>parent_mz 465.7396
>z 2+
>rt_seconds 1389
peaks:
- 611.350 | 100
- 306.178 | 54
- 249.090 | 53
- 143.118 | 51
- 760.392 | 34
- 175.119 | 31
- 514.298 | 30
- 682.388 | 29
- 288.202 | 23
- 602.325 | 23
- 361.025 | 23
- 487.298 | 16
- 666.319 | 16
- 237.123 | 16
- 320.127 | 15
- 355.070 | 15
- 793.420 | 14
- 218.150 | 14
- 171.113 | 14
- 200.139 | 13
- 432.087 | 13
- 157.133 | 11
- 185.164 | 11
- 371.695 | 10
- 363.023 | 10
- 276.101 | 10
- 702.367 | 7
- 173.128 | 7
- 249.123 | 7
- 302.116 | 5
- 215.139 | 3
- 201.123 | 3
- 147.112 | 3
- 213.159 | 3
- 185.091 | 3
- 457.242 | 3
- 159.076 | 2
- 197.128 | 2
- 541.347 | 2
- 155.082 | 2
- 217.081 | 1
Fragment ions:
y1 175.119
b2-CH4SO 185.091
b2 249.090
y2 288.202
b3-H2O 302.116
y5 2+ 306.178
b3 320.127
y4 514.298
y5 611.350
y6 682.388
Best hit: M[Oxidation]TAPPELR
Confidence: 98%
Other contenders: nothing close
Calculated mass: 929.4641 Da; Share of listed intensity explained: 49%; Backbone bonds with an ion: 5 of 7; Order not fixed by the main ion series: M1-T2, P5-E6

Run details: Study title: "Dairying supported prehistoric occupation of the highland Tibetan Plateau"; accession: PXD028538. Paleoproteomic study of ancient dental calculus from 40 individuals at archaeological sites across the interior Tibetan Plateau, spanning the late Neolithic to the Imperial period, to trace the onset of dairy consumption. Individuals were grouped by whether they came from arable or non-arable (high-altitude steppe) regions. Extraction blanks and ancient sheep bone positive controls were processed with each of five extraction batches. Sample details: extract: SP3 protein extraction, tryptic peptides. Digestion enzyme: trypsin. The experiment used Q Exactive as its mass spectrometer.